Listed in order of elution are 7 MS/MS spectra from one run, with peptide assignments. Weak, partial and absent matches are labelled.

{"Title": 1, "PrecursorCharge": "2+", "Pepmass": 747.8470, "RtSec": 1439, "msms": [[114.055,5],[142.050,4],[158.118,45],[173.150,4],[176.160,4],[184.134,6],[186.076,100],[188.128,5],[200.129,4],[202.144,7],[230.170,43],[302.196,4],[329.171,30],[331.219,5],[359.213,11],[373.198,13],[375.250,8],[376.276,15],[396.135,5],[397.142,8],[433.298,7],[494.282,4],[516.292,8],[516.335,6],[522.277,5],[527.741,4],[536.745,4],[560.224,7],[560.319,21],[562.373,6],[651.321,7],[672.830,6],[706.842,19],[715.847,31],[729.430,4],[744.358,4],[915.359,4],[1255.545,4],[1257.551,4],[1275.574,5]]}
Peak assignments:
y1 +K[TMT6plex]	376.276
y2 +G	433.298
b1 +[TMT6plex]-E	359.213
b2 +Y	522.277
b5 +E[Cation:Ca]PE	915.359
y3-CH4SO	516.335
y7-NH3^2	560.224
a1	331.219
a2	494.282
prec-CH4SO^2	715.847
whole tag	230.170
Candidate: [TMT6plex]-EYEPEM[Oxidation]GK[TMT6plex] plus a calcium ion in place of two protons (+37.947 Da), site not determined
Confidence: low, 40%
Other possibilities: another sequence or form [low, 60%]

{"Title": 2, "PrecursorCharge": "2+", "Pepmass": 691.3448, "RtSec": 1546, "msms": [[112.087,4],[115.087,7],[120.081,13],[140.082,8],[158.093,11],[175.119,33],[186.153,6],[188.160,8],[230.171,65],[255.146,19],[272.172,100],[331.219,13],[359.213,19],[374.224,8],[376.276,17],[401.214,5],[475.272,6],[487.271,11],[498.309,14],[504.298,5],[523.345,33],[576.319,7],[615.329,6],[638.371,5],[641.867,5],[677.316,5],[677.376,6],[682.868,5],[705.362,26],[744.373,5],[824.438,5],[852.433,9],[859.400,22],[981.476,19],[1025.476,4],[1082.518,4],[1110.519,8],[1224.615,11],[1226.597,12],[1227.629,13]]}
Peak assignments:
y1 +R	175.119
y2 +P	272.172
y3 +E	401.214
b2 +[TMT6plex]-GS	374.224
b3 +T	475.272
b4 +T	576.319
b5 +E	705.362
b6 +F	852.433
b7 +E	981.476
b8 +E	1110.519
y1-NH3	158.093
y2-NH3	255.146
a6	824.438
a8	1082.518
R-NH3 immonium	112.087
F immonium	120.081
whole tag	230.171
Candidate: [TMT6plex]-GSTTEFEEPR
Confidence: high, 99%
Other possibilities: none close
Chemical formula: C56[13C]4H93N14[15N]O22

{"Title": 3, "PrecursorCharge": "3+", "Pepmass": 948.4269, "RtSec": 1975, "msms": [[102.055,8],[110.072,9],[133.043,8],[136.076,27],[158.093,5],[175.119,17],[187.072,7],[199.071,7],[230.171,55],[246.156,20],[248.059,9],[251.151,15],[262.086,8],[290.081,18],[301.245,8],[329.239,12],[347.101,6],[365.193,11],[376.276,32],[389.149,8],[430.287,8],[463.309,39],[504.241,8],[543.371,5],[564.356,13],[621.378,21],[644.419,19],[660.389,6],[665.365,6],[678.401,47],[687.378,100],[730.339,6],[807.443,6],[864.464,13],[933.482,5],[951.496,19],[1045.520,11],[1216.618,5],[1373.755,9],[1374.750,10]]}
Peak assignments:
y1 +K[TMT6plex]	376.276
y2 +S	463.309
y3 +T	564.356
y4 +G	621.378
y5 +G	678.401
y6 +E	807.443
y7 +G	864.464
y8 +S	951.496
b2 +IH	251.151
b3 +N	365.193
y5-H2O	660.389
y8-H2O	933.482
int. GE	187.072
int. C[Carbamidomethyl]E-CO	262.086
int. C[Carbamidomethyl]E	290.081
int. C[Carbamidomethyl]GE	347.101
int. VC[Carbamidomethyl]E	389.149
E immonium	102.055
H immonium	110.072
C(cam) immonium	133.043
Y immonium	136.076
whole tag	230.171
Candidate: IHNLSESDC[Carbamidomethyl]GEYVC[Carbamidomethyl]EVSGEGGTSK[TMT6plex]
Confidence: fairly high, 90%
Other possibilities: none close
Chemical formula: C113[13C]4H184N31[15N]O46S2

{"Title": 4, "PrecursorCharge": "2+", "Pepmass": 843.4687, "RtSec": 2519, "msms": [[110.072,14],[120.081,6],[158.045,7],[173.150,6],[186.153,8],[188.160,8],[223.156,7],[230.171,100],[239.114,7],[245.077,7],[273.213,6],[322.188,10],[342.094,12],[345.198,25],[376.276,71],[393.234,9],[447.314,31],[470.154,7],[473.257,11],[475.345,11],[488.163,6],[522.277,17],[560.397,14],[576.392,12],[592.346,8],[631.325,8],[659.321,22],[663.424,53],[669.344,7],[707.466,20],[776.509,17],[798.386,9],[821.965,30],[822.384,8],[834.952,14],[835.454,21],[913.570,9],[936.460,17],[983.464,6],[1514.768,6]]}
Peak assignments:
y1 +K[TMT6plex]	376.276
y2 +A	447.314
y3 +I	560.397
y4 +F	707.466
b1 +[TMT6plex]-D	345.198
b2 +Q	473.257
b4 +GE	659.321
b5 +Y	822.384
a4	631.325
F immonium	120.081
whole tag	230.171
Candidate: [TMT6plex]-DQGEYRFIAK[TMT6plex] selected as M+1
Confidence: fairly high, 90%
Other possibilities: none close
Chemical formula: C71[13C]8H123N17[15N]2O21

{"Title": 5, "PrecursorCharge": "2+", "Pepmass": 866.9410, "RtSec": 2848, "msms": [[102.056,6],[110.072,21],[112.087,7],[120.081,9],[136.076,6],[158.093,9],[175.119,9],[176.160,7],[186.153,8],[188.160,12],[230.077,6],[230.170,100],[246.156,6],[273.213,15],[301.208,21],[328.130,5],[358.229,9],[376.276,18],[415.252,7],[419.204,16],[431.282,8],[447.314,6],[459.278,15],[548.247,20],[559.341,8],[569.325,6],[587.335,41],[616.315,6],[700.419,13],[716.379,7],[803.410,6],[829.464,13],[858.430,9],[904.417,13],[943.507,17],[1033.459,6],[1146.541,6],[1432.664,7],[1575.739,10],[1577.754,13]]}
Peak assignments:
y1 +R	175.119
y3 +D[Dehydrated]F	419.204
y4 +E	548.247
y7 +NIE	904.417
y8 +E	1033.459
y9 +I	1146.541
y12 +GTQ	1432.664
b1 +[TMT6plex]-A	301.208
b2 +G	358.229
b3 +T	459.278
b4 +Q	587.335
b5 +I	700.419
b6 +E	829.464
b7 +N	943.507
y1-NH3	158.093
b4-H2O	569.325
a1	273.213
a3	431.282
a4	559.341
prec-NH3^2	858.430
E immonium	102.056
R-NH3 immonium	112.087
F immonium	120.081
whole tag	230.170
Candidate: [TMT6plex]-AGTQIENIEED[Dehydrated]FR
Confidence: fairly high, 85%
Other possibilities: another sequence or form [very low, 15%]
Chemical formula: C72[13C]4H118N19[15N]O26

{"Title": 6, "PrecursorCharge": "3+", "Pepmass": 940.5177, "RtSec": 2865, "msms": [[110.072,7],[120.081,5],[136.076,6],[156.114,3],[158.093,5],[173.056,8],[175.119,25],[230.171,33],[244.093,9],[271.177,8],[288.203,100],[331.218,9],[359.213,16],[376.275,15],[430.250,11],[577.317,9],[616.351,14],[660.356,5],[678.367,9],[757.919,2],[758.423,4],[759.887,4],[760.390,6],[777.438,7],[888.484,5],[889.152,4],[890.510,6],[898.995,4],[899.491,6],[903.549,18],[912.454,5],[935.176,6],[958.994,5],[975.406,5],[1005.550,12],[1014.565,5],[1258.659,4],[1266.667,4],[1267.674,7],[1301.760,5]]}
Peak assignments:
y1 +R	175.119
y2 +L	288.203
y5 +K[TMT6plex]E[Methyl]D	903.549
y9	1301.760
b1 +[TMT6plex]-E	359.213
b2 +A	430.250
b3 +F	577.317
b4 +T	678.367
b5 +V	777.438
b6 +I	890.510
b7 +D	1005.550
b11^2	759.887
b15^2	958.994
b18^2 +K[TMT6plex]E[Methyl]D	1266.667
y1-NH3	158.093
y2-NH3	271.177
y13-H2O^2	898.995
y13-NH3^2	899.491
b4-H2O	660.356
a1	331.218
int. DG	173.056
int. DQ	244.093
int. DK[TMT6plex]E[Methyl]	616.351
F immonium	120.081
whole tag	230.171
b11^2 isotope	760.390
Candidate: [TMT6plex]-EAFTVIDQNRDGIIDK[TMT6plex]E[Methyl]DLR
Confidence: medium, 75%
Other possibilities: [TMT6plex]-EAFTVIDQNRDGIIDK[TMT6plex]ED[Methyl]LR [very low, 15%]

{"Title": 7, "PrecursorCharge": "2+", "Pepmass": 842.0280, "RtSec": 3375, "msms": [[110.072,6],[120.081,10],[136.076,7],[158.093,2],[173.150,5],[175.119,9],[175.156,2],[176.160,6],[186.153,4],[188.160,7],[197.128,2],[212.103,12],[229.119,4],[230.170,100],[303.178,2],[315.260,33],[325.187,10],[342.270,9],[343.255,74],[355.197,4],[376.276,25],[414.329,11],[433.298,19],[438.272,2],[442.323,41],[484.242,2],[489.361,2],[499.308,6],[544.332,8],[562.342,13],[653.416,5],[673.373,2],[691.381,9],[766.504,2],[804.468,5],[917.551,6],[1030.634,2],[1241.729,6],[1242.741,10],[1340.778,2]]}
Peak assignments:
y1 +K[TMT6plex]	376.276
y2 +G	433.298
y3 +Q[Deamidated]	562.342
y4 +E	691.381
y5 +L	804.468
y6 +L	917.551
y7 +I	1030.634
y9 +PN	1241.729
b1 +[TMT6plex]-I	343.255
b2 +V	442.323
b4 +PN	653.416
b5 +I	766.504
y3-H2O	544.332
y4-H2O	673.373
a1	315.260
a2	414.329
int. VP	197.128
int. PN	212.103
int. PNI	325.187
int. PNIL	438.272
whole tag	230.170
Candidate: [TMT6plex]-IVPNILLEQ[Deamidated]GK[TMT6plex]
Confidence: high, 99%
Other possibilities: none close
Chemical formula: C72[13C]8H137N15[15N]2O21

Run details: The biological material was derived from Mus musculus. Sample conditions: strain: C57BL/6 background; material: tibialis anterior muscle; health: mixed: healthy and Duchenne muscular dystrophy models; time: 80 weeks of age; multiplexed genotypes: wild type, mdx, mdx52 (3 mice each); fraction: IEF fraction 34. For digestion, trypsin was used. The spectra come from Q Exactive, and fragmentation was by HCD.